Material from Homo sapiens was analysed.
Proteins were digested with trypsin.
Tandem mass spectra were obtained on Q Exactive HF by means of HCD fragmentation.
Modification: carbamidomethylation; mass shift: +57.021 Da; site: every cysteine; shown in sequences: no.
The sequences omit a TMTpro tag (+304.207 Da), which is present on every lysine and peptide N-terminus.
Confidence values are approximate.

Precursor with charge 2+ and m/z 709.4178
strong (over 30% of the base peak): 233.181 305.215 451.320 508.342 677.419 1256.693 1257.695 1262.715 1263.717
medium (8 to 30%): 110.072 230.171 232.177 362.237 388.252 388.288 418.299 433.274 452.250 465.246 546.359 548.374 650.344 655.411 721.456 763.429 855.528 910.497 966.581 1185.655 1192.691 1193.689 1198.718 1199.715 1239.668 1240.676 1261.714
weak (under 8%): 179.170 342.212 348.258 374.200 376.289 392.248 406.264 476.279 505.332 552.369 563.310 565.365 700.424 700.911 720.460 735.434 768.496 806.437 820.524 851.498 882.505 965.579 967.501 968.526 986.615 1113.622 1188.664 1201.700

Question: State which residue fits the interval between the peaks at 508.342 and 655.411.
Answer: The peaks are 147.069 apart, matching phenylalanine (F) with residue mass 147.068.

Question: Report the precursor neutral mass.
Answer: By the relation M = (m/z − 1.00728) × 2, M is 1416.821 Da.

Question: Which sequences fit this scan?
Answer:
1) GNSSLFGK | confident, 99%

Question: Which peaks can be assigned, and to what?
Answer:
* 305.215 = cleaved tag
* 362.237 = b1
* 451.320 = y1
* 476.279 = b2
* 508.342 = y2
* 563.310 = b3
* 650.344 = b4
* 655.411 = y3
* 700.911 = p-NH3++
* 735.434 = a5
* 763.429 = b5
* 768.496 = y4
* 855.528 = y5
* 882.505 = a6
* 910.497 = b6

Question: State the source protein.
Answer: Nuclear pore complex protein Nup50 (NUP50, Q9UKX7), residues 298 to 305.

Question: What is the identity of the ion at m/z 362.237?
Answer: You are looking at b1 at m/z 362.237, which corresponds to the first residue (G), charge 1+.

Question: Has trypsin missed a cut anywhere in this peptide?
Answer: Missed sites: 0.